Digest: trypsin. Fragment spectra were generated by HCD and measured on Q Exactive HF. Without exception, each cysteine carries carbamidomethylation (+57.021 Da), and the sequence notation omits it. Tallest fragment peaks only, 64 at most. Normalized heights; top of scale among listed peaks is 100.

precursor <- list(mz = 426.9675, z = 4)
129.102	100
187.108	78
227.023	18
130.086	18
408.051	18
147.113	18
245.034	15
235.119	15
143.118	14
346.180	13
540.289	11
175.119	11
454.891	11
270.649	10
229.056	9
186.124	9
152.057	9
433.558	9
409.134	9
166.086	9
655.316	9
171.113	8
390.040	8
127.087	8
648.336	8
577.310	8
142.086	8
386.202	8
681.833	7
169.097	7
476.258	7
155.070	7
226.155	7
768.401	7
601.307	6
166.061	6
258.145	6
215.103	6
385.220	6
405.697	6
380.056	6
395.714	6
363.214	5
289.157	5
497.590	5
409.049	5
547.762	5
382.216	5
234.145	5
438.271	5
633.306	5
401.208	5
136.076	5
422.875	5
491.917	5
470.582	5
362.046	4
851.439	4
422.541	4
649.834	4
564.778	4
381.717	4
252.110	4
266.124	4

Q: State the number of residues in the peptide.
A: Length: 14 residues.

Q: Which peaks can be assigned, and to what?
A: 147.113 is y1 +K, 540.289 is y4 +HQQ, 270.649 is y4²⁺, 655.316 is y5 +D, 768.401 is y6 +I, 564.778 is y9²⁺ +NVM(ox), 633.306 is y10²⁺ +H, 422.541 is y10³⁺, 681.833 is y11²⁺ +P, 454.891 is y11³⁺, 497.590 is y12³⁺ +K, 215.103 is b2 +DV, 577.310 is b5 +KPH, 289.157 is b5²⁺, 346.180 is b6²⁺ +N, 395.714 is b7²⁺ +V, 129.102 is y1-H2O, 130.086 is y1-NH3, 258.145 is y2-NH3, 385.220 is y3-H2O, 386.202 is y3-NH3, 851.439 is y7-CH4SO, 601.307 is y10-CH4SO²⁺, 649.834 is y11-CH4SO²⁺, 187.108 is a2, 363.214 is int(KPH), 422.875 is y10³⁺+i

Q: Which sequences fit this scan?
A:
* DVKPHNVM(ox)IDHQQK (0.99)

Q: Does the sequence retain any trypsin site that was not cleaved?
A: Zero.